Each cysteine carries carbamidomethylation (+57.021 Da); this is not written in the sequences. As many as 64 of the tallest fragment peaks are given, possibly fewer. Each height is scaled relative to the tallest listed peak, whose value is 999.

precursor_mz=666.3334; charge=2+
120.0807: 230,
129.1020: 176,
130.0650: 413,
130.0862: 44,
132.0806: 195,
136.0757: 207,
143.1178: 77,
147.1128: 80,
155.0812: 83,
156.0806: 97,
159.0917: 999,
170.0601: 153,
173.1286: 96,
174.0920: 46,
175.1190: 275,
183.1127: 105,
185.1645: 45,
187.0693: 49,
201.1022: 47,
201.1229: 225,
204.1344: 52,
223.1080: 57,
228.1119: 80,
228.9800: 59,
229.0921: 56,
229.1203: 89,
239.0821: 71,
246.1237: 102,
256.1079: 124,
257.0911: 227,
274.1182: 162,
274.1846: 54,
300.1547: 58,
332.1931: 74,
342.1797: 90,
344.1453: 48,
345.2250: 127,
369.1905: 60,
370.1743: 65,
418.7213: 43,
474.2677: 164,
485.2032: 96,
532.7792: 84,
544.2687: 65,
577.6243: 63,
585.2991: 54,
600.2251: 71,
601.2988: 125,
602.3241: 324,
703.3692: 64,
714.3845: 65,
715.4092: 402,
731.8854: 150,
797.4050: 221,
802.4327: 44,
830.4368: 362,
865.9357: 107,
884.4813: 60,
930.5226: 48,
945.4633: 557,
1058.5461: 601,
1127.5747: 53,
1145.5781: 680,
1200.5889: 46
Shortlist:
  WSLDDLQEAVR [confident]
Modified residues: none
Calculated mass: 1330.6517 Da
Precursor mass error: +0.4 ppm
Cleavages seen: 10 of 10
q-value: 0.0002
Labelled peaks: {"175.1190": "y1", "274.1846": "y2", "345.2250": "y3", "474.2677": "y4", "602.3241": "y5", "715.4092": "y6", "830.4368": "y7", "945.4633": "y8", "1058.5461": "y9", "1145.5781": "y10", "274.1182": "b2", "585.2991": "y5-NH3", "1127.5747": "y10-H2O", "256.1079": "b2-H2O", "369.1905": "b3-H2O", "246.1237": "a2", "173.1286": "internal SL-CO", "183.1127": "internal SL-H2O", "201.1229": "internal SL", "229.1203": "internal LD", "300.1547": "internal EAV", "344.1453": "internal LDD", "159.0917": "immonium W"}

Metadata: Experimental condition: organism: Metallosphaera javensis; material: whole cells; treatment: none (host monoculture). Enzyme used for proteolysis: trypsin. The instrument in this experiment was Orbitrap Exploris 480; ions were fragmented by HCD.